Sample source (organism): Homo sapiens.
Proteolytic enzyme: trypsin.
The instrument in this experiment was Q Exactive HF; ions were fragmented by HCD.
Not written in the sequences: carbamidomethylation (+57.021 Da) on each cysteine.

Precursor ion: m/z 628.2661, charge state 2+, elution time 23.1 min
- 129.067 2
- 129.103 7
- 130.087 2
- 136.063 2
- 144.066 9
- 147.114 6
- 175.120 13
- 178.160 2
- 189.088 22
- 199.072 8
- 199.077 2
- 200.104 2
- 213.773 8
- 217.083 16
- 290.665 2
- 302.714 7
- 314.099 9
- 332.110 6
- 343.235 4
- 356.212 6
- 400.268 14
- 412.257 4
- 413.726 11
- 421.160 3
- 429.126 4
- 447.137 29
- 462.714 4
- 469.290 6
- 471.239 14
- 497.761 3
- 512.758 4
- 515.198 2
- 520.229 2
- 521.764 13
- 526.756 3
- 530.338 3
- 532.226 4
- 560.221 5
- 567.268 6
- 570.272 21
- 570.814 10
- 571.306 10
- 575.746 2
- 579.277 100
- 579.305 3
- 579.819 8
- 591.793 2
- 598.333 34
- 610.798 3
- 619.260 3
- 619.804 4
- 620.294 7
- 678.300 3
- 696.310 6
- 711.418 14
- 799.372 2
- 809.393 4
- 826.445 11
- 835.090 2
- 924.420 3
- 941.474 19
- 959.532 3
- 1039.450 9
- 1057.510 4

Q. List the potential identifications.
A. DTDDIES(ph)PKR (prob. 0.99)

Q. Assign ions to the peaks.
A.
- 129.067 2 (unknown)
- 129.103 7 (unknown)
- 130.087 2 (unknown)
- 136.063 2 (unknown)
- 144.066 9 (unknown)
- 147.114 6 (unknown)
- 175.120 13 (y1)
- 178.160 2 (unknown)
- 189.088 22 (a2)
- 199.072 8 (b2-H2O)
- 199.077 2 (unknown)
- 200.104 2 (unknown)
- 213.773 8 (unknown)
- 217.083 16 (b2)
- 290.665 2 (unknown)
- 302.714 7 (unknown)
- 314.099 9 (b3-H2O)
- 332.110 6 (b3)
- 343.235 4 (unknown)
- 356.212 6 (y6-H3PO4++)
- 400.268 14 (y3)
- 412.257 4 (unknown)
- 413.726 11 (y7-H3PO4++)
- 421.160 3 (unknown)
- 429.126 4 (b4-H2O)
- 447.137 29 (b4)
- 462.714 4 (y7++)
- 469.290 6 (y4-H3PO4)
- 471.239 14 (y8-H3PO4++)
- 497.761 3 (unknown)
- 512.758 4 (unknown)
- 515.198 2 (unknown)
- 520.229 2 (y8++)
- 521.764 13 (y9-H3PO4++)
- 526.756 3 (unknown)
- 530.338 3 (unknown)
- 532.226 4 (a5)
- 560.221 5 (b5)
- 567.268 6 (y4)
- 570.272 21 (unknown)
- 570.814 10 (unknown)
- 571.306 10 (unknown)
- 575.746 2 (unknown)
- 579.277 100 (precursor-H3PO4++)
- 579.305 3 (unknown)
- 579.819 8 (unknown)
- 591.793 2 (unknown)
- 598.333 34 (y5-H3PO4)
- 610.798 3 (unknown)
- 619.260 3 (precursor-H2O++)
- 619.804 4 (unknown)
- 620.294 7 (unknown)
- 678.300 3 (y5-H2O)
- 696.310 6 (y5)
- 711.418 14 (y6-H3PO4)
- 799.372 2 (unknown)
- 809.393 4 (y6)
- 826.445 11 (y7-H3PO4)
- 835.090 2 (unknown)
- 924.420 3 (y7)
- 941.474 19 (y8-H3PO4)
- 959.532 3 (unknown)
- 1039.450 9 (y8)
- 1057.510 4 (unknown)